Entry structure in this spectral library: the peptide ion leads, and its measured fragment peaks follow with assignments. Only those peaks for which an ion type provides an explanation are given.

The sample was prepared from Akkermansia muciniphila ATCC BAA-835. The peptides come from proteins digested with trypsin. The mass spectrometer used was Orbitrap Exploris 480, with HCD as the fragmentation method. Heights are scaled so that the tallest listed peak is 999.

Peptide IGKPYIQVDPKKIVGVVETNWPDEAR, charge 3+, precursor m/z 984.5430
175.119 241 y1+
186.124 746 internal GK
226.156 182 internal KP
299.207 272 b3+
375.198 171 y3+
587.277 501 y5+
672.410 252 b6+
716.364 374 internal PYIQVD
740.944 188 b13++
741.452 224 b13++ M+1
773.359 204 y6+
790.484 344 b14++
868.526 558 b16++
887.400 233 y7+
918.066 282 b17++
969.522 575 y17++
978.528 207 precursor-H2O+++
988.446 375 y8+
1014.561 622 b9+
1117.490 540 y9+
1140.618 264 y20++
1216.558 534 y10+
1327.212 999 y23++
1372.655 599 y12+
1471.728 298 y13+
Confidence: 99%